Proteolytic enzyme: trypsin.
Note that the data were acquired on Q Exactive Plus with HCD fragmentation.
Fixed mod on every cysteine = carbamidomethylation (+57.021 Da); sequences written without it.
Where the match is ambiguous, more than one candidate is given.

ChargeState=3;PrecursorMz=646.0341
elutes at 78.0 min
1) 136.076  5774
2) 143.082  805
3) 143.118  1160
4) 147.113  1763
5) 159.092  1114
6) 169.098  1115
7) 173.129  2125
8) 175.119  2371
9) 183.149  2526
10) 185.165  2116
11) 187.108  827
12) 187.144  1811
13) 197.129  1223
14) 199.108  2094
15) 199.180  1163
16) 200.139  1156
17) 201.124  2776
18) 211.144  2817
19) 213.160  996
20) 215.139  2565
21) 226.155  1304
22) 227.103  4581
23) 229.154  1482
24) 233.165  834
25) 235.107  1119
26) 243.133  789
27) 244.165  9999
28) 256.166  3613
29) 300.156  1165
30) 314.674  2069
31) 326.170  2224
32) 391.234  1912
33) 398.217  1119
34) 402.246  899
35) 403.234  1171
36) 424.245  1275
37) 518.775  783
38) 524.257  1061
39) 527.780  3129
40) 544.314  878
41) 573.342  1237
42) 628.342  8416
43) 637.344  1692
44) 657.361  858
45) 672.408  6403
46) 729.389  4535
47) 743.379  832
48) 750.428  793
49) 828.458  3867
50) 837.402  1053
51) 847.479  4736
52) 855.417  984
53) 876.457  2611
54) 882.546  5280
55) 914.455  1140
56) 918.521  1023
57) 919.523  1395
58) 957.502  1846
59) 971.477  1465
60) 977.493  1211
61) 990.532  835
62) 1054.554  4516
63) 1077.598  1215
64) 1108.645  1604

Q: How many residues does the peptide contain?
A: Length: 17 residues.

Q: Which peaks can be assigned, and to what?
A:
175.119 y1
226.155 b2
314.674 y5(2+)
326.170 int. PEV
402.246 y3
518.775 y9-18(2+)
527.780 y9(2+)
544.314 int. PLSFV
573.342 b5
628.342 y5
672.408 b6
729.389 y6
828.458 y7
882.546 b8
957.502 y8
1054.554 y9
1108.645 b10

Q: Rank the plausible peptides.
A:
1. KPLSFVPLPEVTPEQVR, probability 99%

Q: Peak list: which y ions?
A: y1, y3, y5, y6, y7, y8 and y9.

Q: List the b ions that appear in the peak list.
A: b2, b5, b6, b8 and b10.

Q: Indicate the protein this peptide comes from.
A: Radial spokehead-like protein (GL50803_008426, A8B659, Giardia intestinalis), residues 363 to 379.